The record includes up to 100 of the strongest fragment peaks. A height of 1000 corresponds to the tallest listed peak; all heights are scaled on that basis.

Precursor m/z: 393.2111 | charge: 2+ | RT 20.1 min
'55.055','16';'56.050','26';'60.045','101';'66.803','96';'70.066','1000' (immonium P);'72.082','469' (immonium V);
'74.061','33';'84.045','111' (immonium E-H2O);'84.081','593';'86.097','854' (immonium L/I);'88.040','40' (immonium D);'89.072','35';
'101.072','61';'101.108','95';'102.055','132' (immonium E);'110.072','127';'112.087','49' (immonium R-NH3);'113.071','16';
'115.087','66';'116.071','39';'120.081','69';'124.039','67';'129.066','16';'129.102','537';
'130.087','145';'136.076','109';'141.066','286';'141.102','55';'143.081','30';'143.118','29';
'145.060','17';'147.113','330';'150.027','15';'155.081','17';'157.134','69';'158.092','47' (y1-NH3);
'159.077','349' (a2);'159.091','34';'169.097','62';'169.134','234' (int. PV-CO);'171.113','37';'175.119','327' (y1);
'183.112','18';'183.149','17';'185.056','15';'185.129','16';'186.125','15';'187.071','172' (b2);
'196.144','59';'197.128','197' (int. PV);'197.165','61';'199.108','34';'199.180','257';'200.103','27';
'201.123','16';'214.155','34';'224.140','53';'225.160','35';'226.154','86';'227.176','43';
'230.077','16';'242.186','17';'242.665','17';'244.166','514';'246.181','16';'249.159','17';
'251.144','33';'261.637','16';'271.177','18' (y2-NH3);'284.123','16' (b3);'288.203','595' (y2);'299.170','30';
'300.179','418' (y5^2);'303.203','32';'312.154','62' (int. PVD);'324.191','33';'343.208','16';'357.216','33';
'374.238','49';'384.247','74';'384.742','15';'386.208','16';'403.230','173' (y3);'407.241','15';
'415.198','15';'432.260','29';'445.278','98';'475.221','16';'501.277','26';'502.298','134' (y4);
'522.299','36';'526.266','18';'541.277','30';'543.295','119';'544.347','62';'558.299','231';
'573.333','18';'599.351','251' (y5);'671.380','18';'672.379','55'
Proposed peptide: GEPVDIR [very high]
PTMs: none
Calculated monoisotopic mass: 784.4079 Da
Mass error: -0.3 ppm
Share of listed intensity explained: 50%
Cleavages seen: 5 of 6
Protein: Sigma-54 dependent transcriptional regulator, Fis family (MXAN_4020, Q1D574)
Protein positions: 443-449
Neutral mass: 784.408 Da
Residues whose order the peaks leave open: G1-E2

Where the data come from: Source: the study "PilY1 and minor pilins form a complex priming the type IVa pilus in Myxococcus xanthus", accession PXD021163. The sample was obtained from Myxococcus xanthus DK 1622. Recorded for this sample: strain: DK1622 derivative. The sample was digested using trypsin. Mass spectrometer: Q Exactive.